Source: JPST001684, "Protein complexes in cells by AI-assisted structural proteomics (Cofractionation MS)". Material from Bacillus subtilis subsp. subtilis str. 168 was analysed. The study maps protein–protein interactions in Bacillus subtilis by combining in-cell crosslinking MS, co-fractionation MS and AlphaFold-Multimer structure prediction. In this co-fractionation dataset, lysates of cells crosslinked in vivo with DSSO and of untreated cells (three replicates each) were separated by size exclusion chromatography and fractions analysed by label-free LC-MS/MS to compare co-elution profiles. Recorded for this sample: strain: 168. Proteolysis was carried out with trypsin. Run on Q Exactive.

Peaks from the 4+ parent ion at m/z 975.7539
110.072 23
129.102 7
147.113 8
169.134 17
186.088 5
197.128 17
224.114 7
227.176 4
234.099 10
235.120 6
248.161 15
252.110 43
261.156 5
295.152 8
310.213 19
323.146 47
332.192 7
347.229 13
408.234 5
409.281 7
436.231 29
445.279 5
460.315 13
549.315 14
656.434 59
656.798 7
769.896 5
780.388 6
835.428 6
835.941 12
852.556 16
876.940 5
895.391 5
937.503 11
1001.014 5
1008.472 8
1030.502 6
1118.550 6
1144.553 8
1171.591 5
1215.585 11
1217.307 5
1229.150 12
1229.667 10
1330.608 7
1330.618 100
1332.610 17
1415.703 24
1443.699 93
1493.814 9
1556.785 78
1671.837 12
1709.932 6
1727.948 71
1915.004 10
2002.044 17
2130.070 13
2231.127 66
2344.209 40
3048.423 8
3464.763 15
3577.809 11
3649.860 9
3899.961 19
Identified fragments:
  110.072 imm. H
  129.102 y1-H2O
  147.113 y1
  169.134 PV-CO internal
  186.088 NA internal
  197.128 PV internal
  224.114 a3
  227.176 II internal
  234.099 b3-H2O
  235.120 PH internal
  248.161 y2
  252.110 b3
  295.152 a4
  310.213 PVI internal
  323.146 b4
  347.229 y3
  408.234 a5
  409.281 VPVI internal
  436.231 b5
  460.315 y4
  549.315 b6
  656.434 y6
  656.798 b14-H2O++
  769.896 b16-H2O++
  835.428 b17++
  852.556 y8
  1001.014 y19++
  1030.502 b11
  1144.553 b12
  1215.585 b13
  1229.150 y23++
  1330.618 b14
  1415.703 a15
  1443.699 b15
  1493.814 y14
  1556.785 b16
  1709.932 y16-H2O
  1727.948 y16
  2130.070 y20
  2231.127 y21
  2344.209 y22
  3048.423 b30
  3464.763 y33
  3577.809 y34
Peptide call: GGHAIITADHGNADILITESGEPHTAH(+15.99)TTNPVPVIVTK (40%) or GGHAIITADHGNADILITESGEPH(+15.99)TAHTTNPVPVIVTK (15%) or GGHAIITADHGNADILITESGEP(+15.99)HTAHTTNPVPVIVTK (10%)
The doubt is over which residue is modified.
Observed mass: 3898.986 Da